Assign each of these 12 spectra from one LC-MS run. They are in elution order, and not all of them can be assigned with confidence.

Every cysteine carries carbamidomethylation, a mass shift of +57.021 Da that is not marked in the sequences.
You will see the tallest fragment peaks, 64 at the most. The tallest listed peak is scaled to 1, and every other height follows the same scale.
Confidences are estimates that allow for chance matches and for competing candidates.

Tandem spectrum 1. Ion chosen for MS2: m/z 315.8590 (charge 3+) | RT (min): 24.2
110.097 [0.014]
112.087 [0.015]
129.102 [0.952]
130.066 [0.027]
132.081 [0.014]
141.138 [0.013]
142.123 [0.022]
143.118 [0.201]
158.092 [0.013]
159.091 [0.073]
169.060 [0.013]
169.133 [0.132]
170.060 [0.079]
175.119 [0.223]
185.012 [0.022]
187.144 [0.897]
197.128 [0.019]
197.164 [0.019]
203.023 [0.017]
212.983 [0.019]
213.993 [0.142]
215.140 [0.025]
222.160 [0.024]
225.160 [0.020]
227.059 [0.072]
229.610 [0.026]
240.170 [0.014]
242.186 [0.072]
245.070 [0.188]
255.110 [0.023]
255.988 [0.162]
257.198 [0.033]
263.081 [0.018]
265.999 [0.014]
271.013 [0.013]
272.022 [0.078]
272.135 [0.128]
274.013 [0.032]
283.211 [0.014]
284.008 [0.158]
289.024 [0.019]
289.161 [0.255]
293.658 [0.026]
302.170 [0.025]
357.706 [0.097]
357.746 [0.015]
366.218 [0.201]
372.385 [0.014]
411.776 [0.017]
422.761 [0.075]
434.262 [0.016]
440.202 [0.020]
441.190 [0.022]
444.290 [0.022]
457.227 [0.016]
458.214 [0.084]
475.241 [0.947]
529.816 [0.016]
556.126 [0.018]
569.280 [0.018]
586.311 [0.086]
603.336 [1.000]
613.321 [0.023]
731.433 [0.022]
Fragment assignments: 175.119 = y1 +R, 289.161 = y2 +N, 475.241 = y3 +W, 603.336 = y4 +K, 302.170 = y4²⁺, 731.433 = y5 +K, 366.218 = y5²⁺, 422.761 = y6²⁺ +L, 215.140 = b2 +TL, 158.092 = y1-NH3, 272.135 = y2-NH3, 457.227 = y3-H2O, 458.214 = y3-NH3, 229.610 = y3-NH3²⁺, 586.311 = y4-NH3, 293.658 = y4-NH3²⁺, 357.706 = y5-NH3²⁺, 197.128 = b2-H2O, 187.144 = a2, 242.186 = int(LK), 257.198 = int(KK), 112.087 = immonium R-NH3, 159.091 = immonium W
What it could be:
1) TLKKWNR 99%
Modifications: none; Calculated monoisotopic mass: 944.5556 Da; Organism: Homo sapiens

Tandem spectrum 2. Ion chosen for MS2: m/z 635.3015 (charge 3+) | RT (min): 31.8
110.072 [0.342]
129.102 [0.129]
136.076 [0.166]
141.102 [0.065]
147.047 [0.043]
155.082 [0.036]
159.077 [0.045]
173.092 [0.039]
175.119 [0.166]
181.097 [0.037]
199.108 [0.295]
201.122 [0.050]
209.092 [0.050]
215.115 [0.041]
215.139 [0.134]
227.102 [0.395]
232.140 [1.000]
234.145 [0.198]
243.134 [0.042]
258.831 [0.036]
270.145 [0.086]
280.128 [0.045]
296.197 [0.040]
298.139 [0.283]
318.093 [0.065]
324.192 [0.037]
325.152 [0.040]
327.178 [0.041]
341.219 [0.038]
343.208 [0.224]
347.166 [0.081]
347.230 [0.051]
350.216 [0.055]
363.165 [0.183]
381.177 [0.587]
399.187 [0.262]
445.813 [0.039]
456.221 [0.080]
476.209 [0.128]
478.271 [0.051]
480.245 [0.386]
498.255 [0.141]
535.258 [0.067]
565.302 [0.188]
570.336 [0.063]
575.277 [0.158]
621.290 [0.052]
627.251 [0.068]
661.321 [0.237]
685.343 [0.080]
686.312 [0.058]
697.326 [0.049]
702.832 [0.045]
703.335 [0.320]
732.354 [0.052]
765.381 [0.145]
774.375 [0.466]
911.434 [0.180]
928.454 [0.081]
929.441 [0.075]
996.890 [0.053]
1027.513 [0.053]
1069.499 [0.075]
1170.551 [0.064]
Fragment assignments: 175.119 = y1 +R, 232.140 = y2 +G, 347.166 = y3 +D, 476.209 = y4 +E, 575.277 = y5 +V, 703.335 = y6 +Q, 774.375 = y7 +A, 911.434 = y8 +H, 456.221 = y8²⁺, 1069.499 = y10 +GT, 535.258 = y10²⁺, 1170.551 = y11 +T, 621.290 = y12²⁺ +A, 702.832 = y13²⁺ +Y, 215.115 = y2-NH3, 686.312 = y6-NH3, 110.072 = immonium H, 136.076 = immonium Y
What it could be:
1) [Acetyl]-EGATVYATGTHAQVEDGR 90%
Modifications: acetylation on the N-terminus; Calculated monoisotopic mass: 1902.8708 Da; Organism: Homo sapiens

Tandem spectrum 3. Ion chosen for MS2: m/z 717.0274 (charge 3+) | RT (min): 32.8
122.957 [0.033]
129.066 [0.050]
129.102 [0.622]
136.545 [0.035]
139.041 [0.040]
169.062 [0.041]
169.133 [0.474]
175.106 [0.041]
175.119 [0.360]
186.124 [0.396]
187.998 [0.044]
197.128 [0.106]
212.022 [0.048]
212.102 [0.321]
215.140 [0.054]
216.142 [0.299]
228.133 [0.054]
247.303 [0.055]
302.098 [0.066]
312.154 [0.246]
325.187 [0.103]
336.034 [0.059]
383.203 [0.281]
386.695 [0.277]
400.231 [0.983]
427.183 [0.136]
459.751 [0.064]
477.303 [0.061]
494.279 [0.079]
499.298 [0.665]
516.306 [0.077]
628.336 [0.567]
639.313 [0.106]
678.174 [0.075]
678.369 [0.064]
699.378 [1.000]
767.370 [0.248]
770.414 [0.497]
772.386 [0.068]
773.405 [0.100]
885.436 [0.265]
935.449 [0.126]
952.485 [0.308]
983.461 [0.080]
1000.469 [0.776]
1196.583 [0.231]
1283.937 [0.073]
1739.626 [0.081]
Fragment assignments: 175.119 = y1 +R, 400.231 = y3 +PQ, 499.298 = y4 +V, 628.336 = y5 +E, 699.378 = y6 +A, 770.414 = y7 +A, 885.436 = y8 +D, 1000.469 = y9 +D, 1196.583 = y11 +PV, 186.124 = b2 +GK, 952.485 = b9, 383.203 = y3-NH3, 935.449 = b9-NH3, 169.133 = int(PV-CO), 197.128 = int(PV), 212.102 = int(PN), 228.133 = int(NI), 302.098 = int(DDA), 312.154 = int(PVD), 325.187 = int(PNI), 427.183 = int(PVDD), 639.313 = int(PNIGQE)
What it could be:
1) GKPNIGQEQPVDDAAEVPQR as its M+1 isotope 90%
Modifications: none; Calculated monoisotopic mass: 2147.0607 Da; Organism: Homo sapiens

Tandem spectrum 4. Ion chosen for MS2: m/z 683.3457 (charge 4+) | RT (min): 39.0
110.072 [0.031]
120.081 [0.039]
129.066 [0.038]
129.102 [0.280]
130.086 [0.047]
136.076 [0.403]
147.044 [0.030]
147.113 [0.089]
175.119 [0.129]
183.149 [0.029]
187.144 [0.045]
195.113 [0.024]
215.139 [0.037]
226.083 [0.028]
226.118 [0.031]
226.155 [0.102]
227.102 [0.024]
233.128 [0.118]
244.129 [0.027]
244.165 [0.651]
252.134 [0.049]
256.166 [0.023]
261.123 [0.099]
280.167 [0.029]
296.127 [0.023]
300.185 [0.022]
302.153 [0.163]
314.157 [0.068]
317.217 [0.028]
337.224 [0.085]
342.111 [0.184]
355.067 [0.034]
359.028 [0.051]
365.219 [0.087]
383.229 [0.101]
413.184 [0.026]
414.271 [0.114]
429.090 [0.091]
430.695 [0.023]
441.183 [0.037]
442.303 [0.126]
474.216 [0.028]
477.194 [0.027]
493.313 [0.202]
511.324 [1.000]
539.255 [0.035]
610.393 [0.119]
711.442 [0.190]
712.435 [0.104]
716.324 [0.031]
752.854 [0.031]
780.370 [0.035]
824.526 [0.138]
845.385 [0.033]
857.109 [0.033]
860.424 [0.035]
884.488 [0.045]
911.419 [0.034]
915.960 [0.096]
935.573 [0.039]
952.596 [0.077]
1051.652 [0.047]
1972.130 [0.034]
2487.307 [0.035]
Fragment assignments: 147.113 = y1 +K, 317.217 = y3 +GI, 414.271 = y4 +P, 511.324 = y5 +P, 256.166 = y5²⁺, 610.393 = y6 +V, 711.442 = y7 +T, 824.526 = y8 +L, 952.596 = y9 +Q, 1051.652 = y10 +V, 261.123 = b2 +YP, 477.194 = b4 +TD, 129.102 = y1-H2O, 130.086 = y1-NH3, 716.324 = b6-H2O, 233.128 = a2, 187.144 = int(LT-CO), 195.113 = int(PP), 215.139 = int(LT), 244.129 = int(DK), 252.134 = int(PPG), 365.219 = int(PPGI), 136.076 = immonium Y
What it could be:
1) YPTDKEQNSNEEDKVQLTVPPGIK as its M+1 isotope 75%
2) YPTDKEQN[Deamidated]SNEEDKVQLTVPPGIK 5%

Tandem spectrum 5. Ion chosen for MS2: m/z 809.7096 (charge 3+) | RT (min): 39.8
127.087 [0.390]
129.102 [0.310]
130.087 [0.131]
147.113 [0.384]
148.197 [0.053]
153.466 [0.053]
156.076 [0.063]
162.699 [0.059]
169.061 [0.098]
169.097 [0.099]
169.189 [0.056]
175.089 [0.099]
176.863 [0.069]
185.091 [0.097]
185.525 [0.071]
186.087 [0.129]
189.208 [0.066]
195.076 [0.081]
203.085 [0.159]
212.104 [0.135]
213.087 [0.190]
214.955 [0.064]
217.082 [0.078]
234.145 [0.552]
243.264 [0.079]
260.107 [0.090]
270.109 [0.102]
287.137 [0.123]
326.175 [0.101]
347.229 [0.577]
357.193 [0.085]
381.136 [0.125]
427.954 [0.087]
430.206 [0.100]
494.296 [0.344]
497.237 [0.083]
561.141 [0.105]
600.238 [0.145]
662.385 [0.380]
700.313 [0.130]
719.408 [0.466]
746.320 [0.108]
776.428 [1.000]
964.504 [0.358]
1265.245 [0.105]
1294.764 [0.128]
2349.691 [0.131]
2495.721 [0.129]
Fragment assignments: 147.113 = y1 +K, 234.145 = y2 +S, 347.229 = y3 +L, 494.296 = y4 +F, 662.385 = y6 +PA, 719.408 = y7 +G, 776.428 = y8 +G, 964.504 = y10 +ST, 203.085 = b2 +AM, 129.102 = y1-H2O, 130.087 = y1-NH3, 600.238 = b6-H2O, 175.089 = a2, 169.097 = int(PA), 186.087 = int(QG), 212.104 = int(GGP), 217.082 = int(TD), 260.107 = int(MQ), 287.137 = int(QGT)
What it could be:
1) AMQGTEVGQTDQTDSTGGPAFLSK as its M+1 isotope 90%
Modifications: none; Calculated monoisotopic mass: 2425.1067 Da; Organism: Homo sapiens

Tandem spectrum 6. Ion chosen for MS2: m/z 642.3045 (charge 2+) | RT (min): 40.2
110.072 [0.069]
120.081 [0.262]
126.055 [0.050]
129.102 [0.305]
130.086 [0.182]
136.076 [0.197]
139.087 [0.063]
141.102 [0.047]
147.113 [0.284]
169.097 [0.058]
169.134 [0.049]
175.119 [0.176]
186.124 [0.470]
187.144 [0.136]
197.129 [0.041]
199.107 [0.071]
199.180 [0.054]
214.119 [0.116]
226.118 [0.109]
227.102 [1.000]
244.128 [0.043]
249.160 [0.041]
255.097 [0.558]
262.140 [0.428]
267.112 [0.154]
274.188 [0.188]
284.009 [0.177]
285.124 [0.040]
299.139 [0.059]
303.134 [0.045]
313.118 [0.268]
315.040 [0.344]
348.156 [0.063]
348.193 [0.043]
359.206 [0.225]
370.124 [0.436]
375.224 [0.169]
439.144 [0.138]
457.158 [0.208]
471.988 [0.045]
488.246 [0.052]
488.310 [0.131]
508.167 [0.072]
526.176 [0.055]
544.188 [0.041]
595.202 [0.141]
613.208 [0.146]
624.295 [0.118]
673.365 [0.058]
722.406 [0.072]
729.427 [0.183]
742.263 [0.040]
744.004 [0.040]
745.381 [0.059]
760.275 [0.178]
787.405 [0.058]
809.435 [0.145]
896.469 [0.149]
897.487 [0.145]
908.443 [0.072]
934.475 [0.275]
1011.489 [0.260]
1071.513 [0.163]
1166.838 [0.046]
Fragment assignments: 147.113 = y1 +K, 262.140 = y2 +D, 375.224 = y3 +I, 488.310 = y4 +L, 722.406 = y6 +SF, 809.435 = y7 +S, 896.469 = y8 +S, 1011.489 = y9 +D, 129.102 = y1-H2O, 130.086 = y1-NH3, 244.128 = y2-H2O, 255.097 = b2-H2O, 370.124 = b3-H2O, 457.158 = b4-H2O, 544.188 = b5-H2O, 348.193 = int(SFL), 120.081 = immonium F
What it could be:
1) [Acetyl]-TEDSSSFLIDK 99%
Modifications: acetylation on the N-terminus; Calculated monoisotopic mass: 1282.5929 Da; Organism: Homo sapiens

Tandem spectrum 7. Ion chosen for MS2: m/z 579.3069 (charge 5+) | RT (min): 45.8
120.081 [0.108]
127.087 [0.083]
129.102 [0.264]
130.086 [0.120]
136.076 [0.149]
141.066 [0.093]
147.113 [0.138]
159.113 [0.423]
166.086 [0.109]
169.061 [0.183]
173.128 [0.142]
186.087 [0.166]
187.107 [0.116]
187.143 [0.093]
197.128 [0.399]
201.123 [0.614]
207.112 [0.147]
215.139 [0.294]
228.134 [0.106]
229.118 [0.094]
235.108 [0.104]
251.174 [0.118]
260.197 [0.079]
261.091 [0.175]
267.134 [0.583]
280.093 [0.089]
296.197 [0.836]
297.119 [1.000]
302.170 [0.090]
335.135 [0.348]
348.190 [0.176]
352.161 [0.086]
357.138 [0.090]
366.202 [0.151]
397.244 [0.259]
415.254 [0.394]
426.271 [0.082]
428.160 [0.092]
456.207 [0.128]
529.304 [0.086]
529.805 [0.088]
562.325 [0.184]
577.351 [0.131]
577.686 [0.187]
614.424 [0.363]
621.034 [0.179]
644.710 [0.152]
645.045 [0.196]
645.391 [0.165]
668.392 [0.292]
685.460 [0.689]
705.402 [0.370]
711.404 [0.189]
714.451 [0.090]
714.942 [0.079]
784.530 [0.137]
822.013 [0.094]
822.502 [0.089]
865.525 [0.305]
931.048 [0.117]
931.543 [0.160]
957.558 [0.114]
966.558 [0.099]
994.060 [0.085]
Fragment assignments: 147.113 = y1 +K, 251.174 = y4²⁺ +LLQ, 957.558 = y7 +WNR, 714.451 = y11²⁺, 822.013 = y13²⁺ +SK, 865.525 = y14²⁺ +S, 577.351 = y14³⁺, 931.048 = y15²⁺ +M, 621.034 = y15³⁺, 966.558 = y16²⁺ +A, 644.710 = y16³⁺, 668.392 = y17³⁺ +A, 711.404 = y18³⁺ +E, 129.102 = y1-H2O, 130.086 = y1-NH3, 169.061 = b2-H2O, 297.119 = b3-H2O, 428.160 = b4-H2O, 577.686 = y14³⁺ isotope, 645.045 = y16³⁺ isotope, 931.543 = y15²⁺ isotope
What it could be:
1) EGQMESVEAAMSSKTLKKWNRLLQK 90%
Modifications: none; Calculated monoisotopic mass: 2891.4997 Da; Organism: Homo sapiens

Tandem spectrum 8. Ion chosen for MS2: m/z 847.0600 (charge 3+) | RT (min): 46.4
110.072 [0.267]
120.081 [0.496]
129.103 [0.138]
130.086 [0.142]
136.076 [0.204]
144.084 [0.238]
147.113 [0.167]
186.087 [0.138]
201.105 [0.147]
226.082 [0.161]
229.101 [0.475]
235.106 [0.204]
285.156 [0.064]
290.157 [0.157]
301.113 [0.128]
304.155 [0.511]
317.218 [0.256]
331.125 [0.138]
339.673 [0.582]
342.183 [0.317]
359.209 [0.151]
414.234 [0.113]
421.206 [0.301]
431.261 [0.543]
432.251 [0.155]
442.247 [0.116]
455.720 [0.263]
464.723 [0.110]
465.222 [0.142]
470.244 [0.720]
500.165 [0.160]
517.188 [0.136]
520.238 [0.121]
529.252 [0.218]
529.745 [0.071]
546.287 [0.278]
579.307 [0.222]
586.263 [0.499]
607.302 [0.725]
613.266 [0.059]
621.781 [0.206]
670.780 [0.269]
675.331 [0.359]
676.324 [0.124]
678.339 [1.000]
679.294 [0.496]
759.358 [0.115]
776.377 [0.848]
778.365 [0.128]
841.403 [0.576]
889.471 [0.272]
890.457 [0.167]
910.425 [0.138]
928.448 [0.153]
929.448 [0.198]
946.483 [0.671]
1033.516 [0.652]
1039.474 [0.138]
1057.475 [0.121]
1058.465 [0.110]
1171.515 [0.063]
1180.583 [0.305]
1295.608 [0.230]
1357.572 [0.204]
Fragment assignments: 147.113 = y1 +K, 317.218 = y3 +GL, 431.261 = y4 +N, 546.287 = y5 +D, 675.331 = y6 +E, 776.377 = y7 +T, 946.483 = y9 +GL, 1033.516 = y10 +S, 1180.583 = y11 +F, 1295.608 = y12 +D, 129.103 = y1-H2O, 130.086 = y1-NH3, 414.234 = y4-NH3, 759.358 = y7-NH3, 929.448 = y9-NH3, 285.156 = int(NGL), 301.113 = int(NAD), 331.125 = int(SEN), 110.072 = immonium H, 120.081 = immonium F, 136.076 = immonium Y
What it could be:
1) [Acetyl]-MGIQHAYSENADFSGLTEDNGLK 90%
Modifications: acetylation on the N-terminus; Calculated monoisotopic mass: 2538.1333 Da; Organism: Homo sapiens

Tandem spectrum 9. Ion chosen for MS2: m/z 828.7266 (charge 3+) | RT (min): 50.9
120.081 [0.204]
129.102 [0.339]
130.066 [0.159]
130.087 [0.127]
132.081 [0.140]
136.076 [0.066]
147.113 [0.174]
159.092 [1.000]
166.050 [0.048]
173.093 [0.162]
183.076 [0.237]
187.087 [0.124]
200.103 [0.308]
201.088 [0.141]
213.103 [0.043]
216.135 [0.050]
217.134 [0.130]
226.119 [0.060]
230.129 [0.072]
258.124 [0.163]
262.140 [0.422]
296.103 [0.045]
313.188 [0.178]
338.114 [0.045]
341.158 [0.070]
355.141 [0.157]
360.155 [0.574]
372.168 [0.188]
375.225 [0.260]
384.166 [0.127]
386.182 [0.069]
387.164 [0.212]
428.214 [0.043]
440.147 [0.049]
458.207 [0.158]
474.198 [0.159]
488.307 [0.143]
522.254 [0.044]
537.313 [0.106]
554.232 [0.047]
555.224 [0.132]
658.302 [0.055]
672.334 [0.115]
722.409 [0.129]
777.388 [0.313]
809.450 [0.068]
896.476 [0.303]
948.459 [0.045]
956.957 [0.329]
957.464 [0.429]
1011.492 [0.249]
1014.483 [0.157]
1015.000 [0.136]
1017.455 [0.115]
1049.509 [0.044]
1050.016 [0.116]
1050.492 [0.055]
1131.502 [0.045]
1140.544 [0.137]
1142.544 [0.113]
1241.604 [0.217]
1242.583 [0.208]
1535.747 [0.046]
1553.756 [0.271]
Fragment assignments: 147.113 = y1 +K, 262.140 = y2 +D, 375.225 = y3 +I, 488.307 = y4 +L, 722.409 = y6 +SF, 809.450 = y7 +S, 896.476 = y8 +S, 1011.492 = y9 +D, 1140.544 = y10 +E, 1241.604 = y11 +T, 1553.756 = y14 +PSK, 777.388 = y14²⁺, 956.957 = y17²⁺ +PFD, 1049.509 = y19²⁺ +AN, 1142.544 = y20²⁺ +W, 200.103 = b2 +AQ, 386.182 = b3 +W, 1242.583 = b11, 672.334 = b12²⁺ +T, 129.102 = y1-H2O, 130.087 = y1-NH3, 1535.747 = y14-H2O, 948.459 = y17-NH3²⁺, 183.076 = b2-NH3, 554.232 = b5-NH3, 216.135 = int(SK), 230.129 = int(WA-CO), 258.124 = int(WA), 313.188 = int(PSK), 360.155 = int(PFD), 372.168 = int(WAN), 428.214 = int(DPSK), 474.198 = int(NPFD), 658.302 = int(PSKTED), 120.081 = immonium F, 159.092 = immonium W, 957.464 = y17²⁺ isotope, 1050.016 = y19²⁺ isotope
What it could be:
1) AQWANPFDPSKTEDSSSFLIDK as its M+1 isotope 50%
2) AQ[Deamidated]WANPFDPSKTEDSSSFLIDK 35%
3) AQWAN[Deamidated]PFDPSKTEDSSSFLIDK 5%
Organism: Homo sapiens

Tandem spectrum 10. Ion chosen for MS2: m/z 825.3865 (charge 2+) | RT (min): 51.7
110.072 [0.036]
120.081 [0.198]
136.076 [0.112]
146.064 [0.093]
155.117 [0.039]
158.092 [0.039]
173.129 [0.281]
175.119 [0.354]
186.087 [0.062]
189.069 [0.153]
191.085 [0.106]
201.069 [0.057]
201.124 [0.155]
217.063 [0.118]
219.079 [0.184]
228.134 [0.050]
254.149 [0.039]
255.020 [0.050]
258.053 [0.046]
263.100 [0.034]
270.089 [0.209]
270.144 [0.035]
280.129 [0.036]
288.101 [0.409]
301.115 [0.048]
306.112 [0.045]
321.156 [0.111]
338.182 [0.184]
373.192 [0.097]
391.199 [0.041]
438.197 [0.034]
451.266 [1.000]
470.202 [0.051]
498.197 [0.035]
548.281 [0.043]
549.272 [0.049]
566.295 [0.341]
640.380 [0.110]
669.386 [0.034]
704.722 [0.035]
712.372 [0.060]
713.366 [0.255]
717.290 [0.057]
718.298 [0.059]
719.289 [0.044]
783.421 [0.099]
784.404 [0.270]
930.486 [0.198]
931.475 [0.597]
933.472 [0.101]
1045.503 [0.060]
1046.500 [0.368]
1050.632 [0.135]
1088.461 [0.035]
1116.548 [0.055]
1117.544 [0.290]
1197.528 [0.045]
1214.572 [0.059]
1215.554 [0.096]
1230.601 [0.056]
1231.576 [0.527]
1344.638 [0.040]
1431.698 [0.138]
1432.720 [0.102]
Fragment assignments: 175.119 = y1 +R, 338.182 = y2 +Y, 451.266 = y3 +L, 566.295 = y4 +N[Deamidated], 713.366 = y5 +F, 784.404 = y6 +A, 931.475 = y7 +F, 1046.500 = y8 +D, 1117.544 = y9 +A, 1231.576 = y10 +N, 1344.638 = y11 +I, 1431.698 = y12 +S, 219.079 = b2 +MS, 306.112 = b3 +S, 719.289 = b7, 158.092 = y1-NH3, 321.156 = y2-NH3, 548.281 = y4-H2O, 549.272 = y4-NH3, 1214.572 = y10-NH3, 201.069 = b2-H2O, 288.101 = b3-H2O, 191.085 = a2, 173.129 = int(SI-CO), 186.087 = int(NA), 201.124 = int(SI), 228.134 = int(IN), 301.115 = int(NAD), 120.081 = immonium F, 136.076 = immonium Y
What it could be:
1) MSSINADFAFN[Deamidated]LYR 99%
Modifications: deamidation on N11; Calculated monoisotopic mass: 1648.7555 Da; Organism: Homo sapiens

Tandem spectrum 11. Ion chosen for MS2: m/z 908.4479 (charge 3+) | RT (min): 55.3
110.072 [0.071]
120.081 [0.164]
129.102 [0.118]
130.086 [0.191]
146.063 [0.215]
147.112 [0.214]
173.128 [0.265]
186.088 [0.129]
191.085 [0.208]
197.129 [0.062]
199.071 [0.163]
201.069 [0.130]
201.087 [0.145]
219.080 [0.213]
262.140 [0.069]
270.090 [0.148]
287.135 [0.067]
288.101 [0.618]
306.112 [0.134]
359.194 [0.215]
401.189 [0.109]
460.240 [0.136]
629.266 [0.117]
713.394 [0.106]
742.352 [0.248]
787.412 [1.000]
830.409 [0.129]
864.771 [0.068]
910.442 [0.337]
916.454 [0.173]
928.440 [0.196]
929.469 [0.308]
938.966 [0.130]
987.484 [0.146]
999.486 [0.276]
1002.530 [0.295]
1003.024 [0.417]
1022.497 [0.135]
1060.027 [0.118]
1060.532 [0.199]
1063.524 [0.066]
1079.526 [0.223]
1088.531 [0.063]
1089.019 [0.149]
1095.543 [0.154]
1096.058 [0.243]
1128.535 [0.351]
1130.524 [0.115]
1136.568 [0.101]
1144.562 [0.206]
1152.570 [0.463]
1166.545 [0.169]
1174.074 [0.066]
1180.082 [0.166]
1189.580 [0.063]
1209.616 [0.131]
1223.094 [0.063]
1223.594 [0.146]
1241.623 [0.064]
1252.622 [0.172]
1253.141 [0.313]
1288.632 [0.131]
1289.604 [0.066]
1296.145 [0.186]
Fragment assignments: 147.112 = y1 +K, 262.140 = y2 +D, 359.194 = y3 +P, 460.240 = y4 +T, 1002.530 = y16²⁺, 1060.027 = y17²⁺ +D, 1095.543 = y18²⁺ +A, 1152.570 = y19²⁺ +N, 1252.622 = y21²⁺ +SI, 1296.145 = y22²⁺ +S, 219.080 = b2 +MS, 306.112 = b3 +S, 1288.632 = b22²⁺, 129.102 = y1-H2O, 130.086 = y1-NH3, 201.069 = b2-H2O, 288.101 = b3-H2O, 401.189 = b4-H2O, 1174.074 = b20-NH3²⁺, 191.085 = a2, 120.081 = immonium F, 1003.024 = y16²⁺ isotope, 1060.532 = y17²⁺ isotope
What it could be:
1) MSSINADFAFNLYRRFTVETPDK as its M+1 isotope 85%
Modifications: none; Calculated monoisotopic mass: 2721.3221 Da; Organism: Homo sapiens

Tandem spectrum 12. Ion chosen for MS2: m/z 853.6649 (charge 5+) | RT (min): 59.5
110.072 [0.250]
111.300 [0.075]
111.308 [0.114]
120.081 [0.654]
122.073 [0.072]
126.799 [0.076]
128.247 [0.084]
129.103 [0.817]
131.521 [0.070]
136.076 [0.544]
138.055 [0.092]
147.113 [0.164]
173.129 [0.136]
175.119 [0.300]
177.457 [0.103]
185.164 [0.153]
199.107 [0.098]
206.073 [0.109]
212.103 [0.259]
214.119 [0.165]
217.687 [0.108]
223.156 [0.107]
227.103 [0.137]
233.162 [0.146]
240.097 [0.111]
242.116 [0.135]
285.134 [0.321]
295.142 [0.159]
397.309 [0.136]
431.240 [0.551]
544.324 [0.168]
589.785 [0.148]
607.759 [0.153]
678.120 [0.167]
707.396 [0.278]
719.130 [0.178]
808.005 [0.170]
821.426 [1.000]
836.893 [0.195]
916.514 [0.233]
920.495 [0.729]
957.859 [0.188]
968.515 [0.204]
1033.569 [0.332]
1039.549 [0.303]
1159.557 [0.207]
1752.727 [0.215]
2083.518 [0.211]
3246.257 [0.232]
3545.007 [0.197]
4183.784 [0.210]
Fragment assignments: 147.113 = y1 +K, 431.240 = y3 +HF, 544.324 = y4 +I, 707.396 = y5 +Y, 821.426 = y6 +N, 920.495 = y7 +V, 1033.569 = y8 +L, 129.103 = y1-H2O, 240.097 = b2-H2O, 110.072 = immonium H, 120.081 = immonium F, 136.076 = immonium Y
What it could be:
1) QEINSHVEMQTKGKVVGLIQDLKPNTIMVLVNYIHFK 60%

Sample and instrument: Material from Homo sapiens was analysed. Protein cleavage by trypsin. Peptide fragmentation: HCD.